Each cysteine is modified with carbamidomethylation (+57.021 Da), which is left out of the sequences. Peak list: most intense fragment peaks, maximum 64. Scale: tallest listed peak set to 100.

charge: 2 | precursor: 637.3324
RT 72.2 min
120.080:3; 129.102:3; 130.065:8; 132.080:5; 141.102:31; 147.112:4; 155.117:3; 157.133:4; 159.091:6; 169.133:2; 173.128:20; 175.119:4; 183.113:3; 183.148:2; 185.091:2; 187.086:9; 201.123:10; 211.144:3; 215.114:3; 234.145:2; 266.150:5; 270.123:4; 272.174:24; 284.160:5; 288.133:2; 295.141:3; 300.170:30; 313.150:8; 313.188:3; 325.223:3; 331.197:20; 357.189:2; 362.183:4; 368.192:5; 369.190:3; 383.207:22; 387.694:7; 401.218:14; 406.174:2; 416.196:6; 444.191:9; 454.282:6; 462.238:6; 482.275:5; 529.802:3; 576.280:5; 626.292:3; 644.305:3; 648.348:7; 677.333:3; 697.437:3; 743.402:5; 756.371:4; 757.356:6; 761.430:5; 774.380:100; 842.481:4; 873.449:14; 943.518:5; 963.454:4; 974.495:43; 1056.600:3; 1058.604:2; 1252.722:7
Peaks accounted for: 129.102 = y1-H2O; 147.112 = y1; 159.091 = imm(W); 185.091 = internal-PS; 234.145 = y2; 270.123 = internal-WT-H2O; 272.174 = a2; 288.133 = internal-WT; 295.141 = internal-PTN-H2O; 300.170 = b2; 313.150 = internal-PTN; 313.188 = y3-H2O; 331.197 = y3; 383.207 = b3-H2O; 387.694 = y7++; 401.218 = b3; 444.191 = internal-PTNM; 462.238 = y4; 482.275 = b4-H2O; 576.280 = y5; 677.333 = y6; 756.371 = y7-H2O; 757.356 = y7-NH3; 774.380 = y7; 873.449 = y8; 974.495 = y9
Proposed peptide: LWTVPTNMPSK
Posterior probability: 0.99
PTMs: none
Theoretical neutral mass: 1272.6536 Da
Bonds covered: 9 of 10
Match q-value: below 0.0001
Order not shown by the fragments: L1-W2
Further peaks fit a co-eluting peptide: SIAIGSQPVLTVGTTHISK/3 at m/z 637.03, with 201.123 = b2; 743.402 = y7; 943.518 = y9; 1056.600 = y10; 1252.722 = y12

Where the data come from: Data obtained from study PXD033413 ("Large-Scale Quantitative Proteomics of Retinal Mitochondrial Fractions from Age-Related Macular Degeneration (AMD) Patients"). Species sampled: Homo sapiens. The digesting enzyme was trypsin. MS/MS acquired on Orbitrap Fusion Lumos.